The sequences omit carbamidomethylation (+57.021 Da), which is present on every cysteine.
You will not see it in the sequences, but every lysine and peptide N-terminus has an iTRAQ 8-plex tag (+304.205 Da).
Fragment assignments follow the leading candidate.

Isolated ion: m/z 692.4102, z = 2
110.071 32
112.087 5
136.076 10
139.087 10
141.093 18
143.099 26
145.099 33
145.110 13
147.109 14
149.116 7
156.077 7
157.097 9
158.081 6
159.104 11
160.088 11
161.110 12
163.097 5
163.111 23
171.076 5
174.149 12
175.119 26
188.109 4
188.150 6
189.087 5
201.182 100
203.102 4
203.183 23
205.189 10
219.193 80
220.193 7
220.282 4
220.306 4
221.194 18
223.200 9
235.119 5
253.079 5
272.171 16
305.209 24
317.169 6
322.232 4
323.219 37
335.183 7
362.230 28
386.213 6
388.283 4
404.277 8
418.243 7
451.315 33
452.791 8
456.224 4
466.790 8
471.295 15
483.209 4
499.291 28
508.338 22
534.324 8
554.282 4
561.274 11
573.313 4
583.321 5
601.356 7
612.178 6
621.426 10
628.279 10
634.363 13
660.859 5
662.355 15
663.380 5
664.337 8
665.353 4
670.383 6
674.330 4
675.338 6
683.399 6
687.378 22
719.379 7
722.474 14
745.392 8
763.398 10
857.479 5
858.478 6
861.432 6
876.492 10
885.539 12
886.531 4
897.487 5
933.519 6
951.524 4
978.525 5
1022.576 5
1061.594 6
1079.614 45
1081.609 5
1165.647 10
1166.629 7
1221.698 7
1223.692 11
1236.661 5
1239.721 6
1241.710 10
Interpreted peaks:
m/z 451.315: y1+ +K
m/z 508.338: y2+ +G
m/z 621.426: y3+ +I
m/z 722.474: y4+ +T
m/z 885.539: y5+ +Y
m/z 1022.576: y6+ +H
m/z 362.230: b1+ +G
m/z 499.291: b2+ +H
m/z 662.355: b3+ +Y
m/z 763.398: b4+ +T
m/z 876.492: b5+ +I
m/z 933.519: b6+ +G
m/z 745.392: b4-H2O+
m/z 858.478: b5-H2O+
m/z 471.295: a2+
m/z 634.363: a3+
m/z 683.399: prec-H2O++
m/z 110.071: immonium H
m/z 136.076: immonium Y
Peptide matches:
#1 GHYTIGK	very strong
Elemental formula: C49[13C]14H102N16[15N]2O16 | Theoretical neutral mass: 1382.8132 Da | Mass error: -5.3 ppm | Explained intensity: 23% | Measured neutral mass: 1382.806 Da | Residues whose order the peaks leave open: none

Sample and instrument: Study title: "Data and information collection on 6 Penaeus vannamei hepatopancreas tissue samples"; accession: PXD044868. Sample source (organism): Penaeus vannamei. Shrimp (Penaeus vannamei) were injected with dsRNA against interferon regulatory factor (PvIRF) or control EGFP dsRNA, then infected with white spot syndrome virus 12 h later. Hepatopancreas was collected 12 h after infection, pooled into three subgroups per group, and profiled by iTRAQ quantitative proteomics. Experimental condition: material: hepatopancreas; treatment: white spot syndrome virus infection; time: 12 h post infection. The peptides result from digestion with trypsin. Spectrometer: Q Exactive HF.